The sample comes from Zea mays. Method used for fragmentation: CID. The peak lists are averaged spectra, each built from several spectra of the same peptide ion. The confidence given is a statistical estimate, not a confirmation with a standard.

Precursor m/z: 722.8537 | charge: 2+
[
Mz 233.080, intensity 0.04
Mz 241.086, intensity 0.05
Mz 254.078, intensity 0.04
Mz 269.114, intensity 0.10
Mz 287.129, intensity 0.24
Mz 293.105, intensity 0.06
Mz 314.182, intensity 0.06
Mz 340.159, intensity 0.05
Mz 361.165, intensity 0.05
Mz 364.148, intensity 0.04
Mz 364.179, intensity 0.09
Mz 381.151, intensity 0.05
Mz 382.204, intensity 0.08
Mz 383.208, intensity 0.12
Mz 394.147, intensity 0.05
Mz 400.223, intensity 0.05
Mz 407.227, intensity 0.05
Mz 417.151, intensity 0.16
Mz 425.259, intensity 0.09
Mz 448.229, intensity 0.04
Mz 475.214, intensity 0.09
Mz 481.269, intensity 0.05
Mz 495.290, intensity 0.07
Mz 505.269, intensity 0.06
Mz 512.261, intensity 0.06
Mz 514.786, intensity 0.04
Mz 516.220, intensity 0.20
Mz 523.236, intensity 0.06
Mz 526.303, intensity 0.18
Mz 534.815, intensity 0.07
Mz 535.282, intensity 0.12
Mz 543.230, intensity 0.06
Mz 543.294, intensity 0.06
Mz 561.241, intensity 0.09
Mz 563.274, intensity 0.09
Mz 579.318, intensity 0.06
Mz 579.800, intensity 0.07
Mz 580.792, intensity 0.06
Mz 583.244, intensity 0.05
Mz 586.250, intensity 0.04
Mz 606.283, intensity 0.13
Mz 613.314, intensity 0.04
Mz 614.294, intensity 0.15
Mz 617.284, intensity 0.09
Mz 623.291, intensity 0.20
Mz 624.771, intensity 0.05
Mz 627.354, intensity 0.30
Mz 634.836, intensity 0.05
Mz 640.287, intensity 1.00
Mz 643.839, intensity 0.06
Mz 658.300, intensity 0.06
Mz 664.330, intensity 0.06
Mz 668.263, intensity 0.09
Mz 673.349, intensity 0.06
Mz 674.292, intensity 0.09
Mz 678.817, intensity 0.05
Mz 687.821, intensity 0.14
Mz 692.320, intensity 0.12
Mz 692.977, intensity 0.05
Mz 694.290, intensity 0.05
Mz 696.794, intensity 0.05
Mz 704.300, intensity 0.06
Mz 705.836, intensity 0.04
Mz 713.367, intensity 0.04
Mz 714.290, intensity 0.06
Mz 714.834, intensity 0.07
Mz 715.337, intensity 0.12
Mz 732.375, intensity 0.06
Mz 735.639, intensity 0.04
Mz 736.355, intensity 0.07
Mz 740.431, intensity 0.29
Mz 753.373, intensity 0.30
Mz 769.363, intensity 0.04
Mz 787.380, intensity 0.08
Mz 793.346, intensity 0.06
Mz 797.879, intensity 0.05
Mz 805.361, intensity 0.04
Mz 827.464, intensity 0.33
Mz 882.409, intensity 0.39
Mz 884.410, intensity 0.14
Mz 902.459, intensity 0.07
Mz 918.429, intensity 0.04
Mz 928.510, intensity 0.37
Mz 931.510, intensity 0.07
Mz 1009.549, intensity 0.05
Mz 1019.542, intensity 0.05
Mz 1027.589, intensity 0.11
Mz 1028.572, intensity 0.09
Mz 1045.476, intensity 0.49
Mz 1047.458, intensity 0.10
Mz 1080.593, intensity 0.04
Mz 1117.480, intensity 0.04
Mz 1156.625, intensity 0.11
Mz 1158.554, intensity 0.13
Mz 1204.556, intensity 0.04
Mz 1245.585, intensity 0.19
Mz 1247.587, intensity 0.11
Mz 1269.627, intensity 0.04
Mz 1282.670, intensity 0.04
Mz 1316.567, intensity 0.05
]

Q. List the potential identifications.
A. AQSLYEIPC[+57.0215]AHR (confident)

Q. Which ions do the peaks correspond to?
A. 269.114 = b3-H2O, 287.129 = b3, 293.105 = YE internal, 364.179 = SLY internal, 382.204 = b4-H2O, 383.208 = y3, 400.223 = b4, 523.236 = y8^2, 535.282 = a5, 543.230 = y4, 563.274 = b5, 614.294 = y10-H2O^2, 623.291 = y10^2, 640.287 = y5, 674.292 = b6-H2O, 678.817 = y11-NH3^2, 692.320 = b6, 736.355 = y6-NH3, 753.373 = y6, 787.380 = b7-H2O, 882.409 = y7, 902.459 = b8, 1045.476 = y8, 1158.554 = y9, 1245.585 = y10